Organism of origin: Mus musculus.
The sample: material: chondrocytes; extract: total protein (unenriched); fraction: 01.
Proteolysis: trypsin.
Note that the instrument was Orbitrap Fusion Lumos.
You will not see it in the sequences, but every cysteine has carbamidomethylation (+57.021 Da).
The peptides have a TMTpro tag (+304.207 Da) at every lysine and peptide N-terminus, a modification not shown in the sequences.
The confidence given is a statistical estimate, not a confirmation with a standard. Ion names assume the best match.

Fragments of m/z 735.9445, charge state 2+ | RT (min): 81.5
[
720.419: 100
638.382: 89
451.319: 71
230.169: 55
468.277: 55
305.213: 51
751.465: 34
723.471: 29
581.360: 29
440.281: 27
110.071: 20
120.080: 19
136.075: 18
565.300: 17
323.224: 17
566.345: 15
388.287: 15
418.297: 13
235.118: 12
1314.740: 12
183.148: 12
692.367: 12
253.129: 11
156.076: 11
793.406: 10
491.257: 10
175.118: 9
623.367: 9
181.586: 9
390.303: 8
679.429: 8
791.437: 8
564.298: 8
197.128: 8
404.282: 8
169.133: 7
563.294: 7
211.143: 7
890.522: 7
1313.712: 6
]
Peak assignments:
- 451.319: y1 +K
- 566.345: y2 +D
- 623.367: y3 +G
- 720.419: y4 +P
- 890.522: y6 +GI
- 468.277: b1 +Y
- 581.360: b2 +L
- 638.382: b3 +G
- 751.465: b4 +I
- 440.281: a1
- 723.471: a4
- 183.148: internal IP-CO
- 211.143: internal IP
- 136.075: immonium Y
- 305.213: whole tag
Putative peptide: YLGIPGDK [almost certain, 99%]
Modified residues: only the fixed ones
Chemical formula: C56[13C]14H113N11[15N]4O18
Calculated monoisotopic mass: 1469.8739 Da
Precursor mass error: +0.4 ppm
From protein: Thioredoxin reductase 1, cytoplasmic (Txnrd1, Q9JMH6)
Protein positions: 281-288
Observed mass: 1469.874 Da
Order not fixed by the main ion series: none